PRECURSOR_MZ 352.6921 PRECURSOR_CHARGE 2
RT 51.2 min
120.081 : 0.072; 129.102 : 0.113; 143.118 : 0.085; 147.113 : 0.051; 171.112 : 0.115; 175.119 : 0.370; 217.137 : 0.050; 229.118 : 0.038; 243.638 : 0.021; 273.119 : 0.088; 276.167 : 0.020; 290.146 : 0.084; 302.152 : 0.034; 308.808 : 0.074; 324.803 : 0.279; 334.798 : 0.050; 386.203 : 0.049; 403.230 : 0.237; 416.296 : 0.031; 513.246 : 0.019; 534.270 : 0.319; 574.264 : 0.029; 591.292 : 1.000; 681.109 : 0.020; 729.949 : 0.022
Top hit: LGMAGQK
Confidence: strong
PTMs: none | Chemical formula: C29H53N9O9S | Calculated monoisotopic mass: 703.3687 Da | Precursor mass error: +1.3 ppm | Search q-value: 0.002 | Protein's organism: Homo sapiens | Measured neutral mass: 703.370 Da | Residues the ladder does not order: A4-Q6
Matched peaks:
- y1+, 147.113
- y4+, 403.230
- y5+, 534.270
- y6+, 591.292
- b2+, 171.112
- b3+, 302.152
- y1-H2O+, 129.102
- y4-NH3+, 386.203
- y6-NH3+, 574.264
- a2+, 143.118

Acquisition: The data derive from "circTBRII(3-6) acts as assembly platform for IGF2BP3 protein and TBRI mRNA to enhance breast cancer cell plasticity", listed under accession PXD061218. Derived from Homo sapiens. Sample details: strain: MDA-MB-231; material: cell lysate; extract: RNA pull-down with biotinylated antisense probe, on-bead tryptic digest. The protein sample was treated with trypsin for digestion. For these measurements the instrument was Orbitrap Exploris 480 and fragmentation was done by HCD.